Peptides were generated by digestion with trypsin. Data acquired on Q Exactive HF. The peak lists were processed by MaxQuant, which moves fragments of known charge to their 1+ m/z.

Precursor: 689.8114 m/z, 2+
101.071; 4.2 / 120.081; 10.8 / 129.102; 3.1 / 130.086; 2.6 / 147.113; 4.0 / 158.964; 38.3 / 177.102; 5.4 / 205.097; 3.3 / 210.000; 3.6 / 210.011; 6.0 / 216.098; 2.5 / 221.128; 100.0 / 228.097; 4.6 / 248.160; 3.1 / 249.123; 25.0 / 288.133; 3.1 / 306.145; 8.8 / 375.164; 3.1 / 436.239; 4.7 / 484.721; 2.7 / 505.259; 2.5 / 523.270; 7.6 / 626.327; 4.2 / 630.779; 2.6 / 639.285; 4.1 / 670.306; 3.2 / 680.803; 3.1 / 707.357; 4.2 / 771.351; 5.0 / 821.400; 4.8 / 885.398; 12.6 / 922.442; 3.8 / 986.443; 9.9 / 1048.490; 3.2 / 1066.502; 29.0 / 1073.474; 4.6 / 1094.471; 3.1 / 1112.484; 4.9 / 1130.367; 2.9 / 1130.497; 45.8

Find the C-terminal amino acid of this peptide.
Lysine (K)

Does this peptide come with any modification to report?
Yes - oxidation on M8.

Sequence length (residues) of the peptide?
Residues: 13.

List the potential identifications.
TFGSTNTM[Oxidation]SSTTK 99%

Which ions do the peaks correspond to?
147.113 y1; 248.160 y2; 436.239 y4; 523.270 y5; 670.306 y6; 771.351 y7; 885.398 y8; 986.443 y9; 1073.474 y10; 1130.497 y11; 639.285 y12²⁺; 249.123 b2; 306.145 b3; 129.102 y1-H2O; 130.086 y1-NH3; 505.259 y5-H2O; 707.357 y7-CH4SO; 821.400 y8-CH4SO; 922.442 y9-CH4SO; 484.721 y9-H2O²⁺; 1066.502 y11-CH4SO; 1112.484 y11-H2O; 630.779 y12-NH3²⁺; 288.133 b3-H2O; 375.164 b4-H2O; 221.128 a2; 680.803 prec-H2O²⁺; 177.102 internal FG-CO; 205.097 internal FG; 216.098 internal TN; 120.081 imm. F

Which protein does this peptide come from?
Small ribosomal subunit protein uS5 (rps5p, A0A060HQ02), residues 181 to 193.

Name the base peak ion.
The peak at m/z 221.128 belongs to a2, i.e. the first 2 residues (TF), charge 1+, minus CO.

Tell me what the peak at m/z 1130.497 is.
The identity of the m/z 1130.497 peak is y11: the last 11 residues (GSTNTMSSTTK), charge 1+.

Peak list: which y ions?
y1, y2, y4, y5, y6, y7, y8, y9, y10, y11 and y12.